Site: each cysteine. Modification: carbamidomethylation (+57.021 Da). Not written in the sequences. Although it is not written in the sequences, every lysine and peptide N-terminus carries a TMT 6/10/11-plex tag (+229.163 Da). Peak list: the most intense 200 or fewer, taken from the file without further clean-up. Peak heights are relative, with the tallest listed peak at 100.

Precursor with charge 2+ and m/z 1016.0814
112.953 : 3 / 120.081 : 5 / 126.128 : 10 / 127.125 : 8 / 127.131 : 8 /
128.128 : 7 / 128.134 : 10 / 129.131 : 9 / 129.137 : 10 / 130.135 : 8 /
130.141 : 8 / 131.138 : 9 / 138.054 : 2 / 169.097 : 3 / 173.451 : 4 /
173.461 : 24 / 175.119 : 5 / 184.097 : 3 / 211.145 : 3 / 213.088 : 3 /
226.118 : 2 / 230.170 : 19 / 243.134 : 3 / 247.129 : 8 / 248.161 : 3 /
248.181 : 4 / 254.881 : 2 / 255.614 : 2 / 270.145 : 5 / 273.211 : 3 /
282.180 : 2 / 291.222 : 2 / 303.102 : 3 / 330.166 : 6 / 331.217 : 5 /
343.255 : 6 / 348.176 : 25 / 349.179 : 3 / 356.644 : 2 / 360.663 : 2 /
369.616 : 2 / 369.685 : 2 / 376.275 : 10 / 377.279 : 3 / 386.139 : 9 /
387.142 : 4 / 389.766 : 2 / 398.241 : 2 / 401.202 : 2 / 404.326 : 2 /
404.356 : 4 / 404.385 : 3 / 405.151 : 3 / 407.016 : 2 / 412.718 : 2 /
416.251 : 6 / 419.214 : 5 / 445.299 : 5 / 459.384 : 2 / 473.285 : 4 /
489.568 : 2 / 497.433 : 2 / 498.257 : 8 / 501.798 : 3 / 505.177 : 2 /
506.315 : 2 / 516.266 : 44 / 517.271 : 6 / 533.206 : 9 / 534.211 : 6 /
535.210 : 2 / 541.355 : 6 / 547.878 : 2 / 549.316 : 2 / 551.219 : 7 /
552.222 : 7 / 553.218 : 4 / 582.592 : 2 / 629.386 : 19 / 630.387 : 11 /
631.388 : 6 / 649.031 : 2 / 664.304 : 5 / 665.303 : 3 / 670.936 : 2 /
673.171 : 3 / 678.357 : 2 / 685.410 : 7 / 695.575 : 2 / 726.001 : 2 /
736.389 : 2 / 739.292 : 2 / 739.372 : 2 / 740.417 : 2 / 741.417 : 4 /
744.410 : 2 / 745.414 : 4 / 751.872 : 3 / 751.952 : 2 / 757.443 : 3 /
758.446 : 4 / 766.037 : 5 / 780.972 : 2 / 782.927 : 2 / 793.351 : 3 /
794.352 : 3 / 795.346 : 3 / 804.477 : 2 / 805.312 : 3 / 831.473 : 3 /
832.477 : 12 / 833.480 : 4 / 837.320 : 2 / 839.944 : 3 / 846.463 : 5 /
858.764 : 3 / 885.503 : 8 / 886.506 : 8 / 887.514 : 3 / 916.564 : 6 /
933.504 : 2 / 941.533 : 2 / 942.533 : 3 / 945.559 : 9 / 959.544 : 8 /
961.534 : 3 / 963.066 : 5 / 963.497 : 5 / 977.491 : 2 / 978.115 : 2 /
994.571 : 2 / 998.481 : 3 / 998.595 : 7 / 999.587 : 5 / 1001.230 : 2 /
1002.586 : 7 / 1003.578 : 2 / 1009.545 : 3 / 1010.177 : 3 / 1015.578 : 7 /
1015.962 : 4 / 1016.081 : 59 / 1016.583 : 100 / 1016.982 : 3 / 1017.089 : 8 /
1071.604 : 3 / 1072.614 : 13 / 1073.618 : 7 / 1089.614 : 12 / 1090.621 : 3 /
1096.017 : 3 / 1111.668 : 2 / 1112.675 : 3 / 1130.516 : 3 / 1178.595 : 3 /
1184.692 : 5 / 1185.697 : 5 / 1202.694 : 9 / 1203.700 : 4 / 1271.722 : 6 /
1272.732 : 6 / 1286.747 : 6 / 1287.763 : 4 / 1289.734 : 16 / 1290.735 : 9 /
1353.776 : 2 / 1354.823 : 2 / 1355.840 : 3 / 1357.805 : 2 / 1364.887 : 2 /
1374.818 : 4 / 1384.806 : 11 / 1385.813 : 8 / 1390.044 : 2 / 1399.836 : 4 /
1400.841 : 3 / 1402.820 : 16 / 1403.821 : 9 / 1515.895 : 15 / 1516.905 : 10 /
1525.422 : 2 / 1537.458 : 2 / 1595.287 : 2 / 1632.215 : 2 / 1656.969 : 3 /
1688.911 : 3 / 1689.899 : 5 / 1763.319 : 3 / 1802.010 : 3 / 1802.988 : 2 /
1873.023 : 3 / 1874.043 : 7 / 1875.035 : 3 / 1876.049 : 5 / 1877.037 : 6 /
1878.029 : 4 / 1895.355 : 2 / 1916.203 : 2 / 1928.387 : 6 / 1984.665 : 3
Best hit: LCELTIPLAIENFLR
Reliability: strong
Modified residues: only the fixed ones
Monoisotopic mass: 2030.1437 Da
Explained intensity: 31%
Backbone bonds with an ion: 8 of 14
Protein match: Glutathione S-transferase C-terminal domain-containing protein (GSTCD, Q8NEC7)
Precursor neutral mass: 2030.148 Da
Identified fragments: 120.081 = imm(F), 126.128 = reporter ion, 127.125 = reporter ion, 127.131 = reporter ion, 128.128 = reporter ion, 128.134 = reporter ion, 129.131 = reporter ion, 129.137 = reporter ion, 130.135 = reporter ion, 130.141 = reporter ion, 131.138 = reporter ion, 175.119 = y1, 230.170 = intact tag, 343.255 = b1, 549.316 = y4, 678.357 = y5, 745.414 = b4, 846.463 = b5, 941.533 = b6-H2O, 942.533 = b6-H2O isotope, 959.544 = b6, 1016.081 = parent^2+, 1016.583 = parent^2+ isotope, 1017.089 = parent^2+ 2nd isotope, 1072.614 = y9, 1073.618 = y9 isotope, 1185.697 = y10, 1286.747 = y11, 1399.836 = y12, 1400.841 = y12 isotope, 1688.911 = y14

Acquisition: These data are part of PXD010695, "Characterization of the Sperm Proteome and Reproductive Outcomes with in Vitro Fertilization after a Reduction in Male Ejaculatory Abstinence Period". Sample species: Homo sapiens. Conditions of this sample: material: sperm from semen; clinical group: normal. enzyme=trypsin. Peptides were fragmented with HCD and the spectra were recorded on Orbitrap Fusion.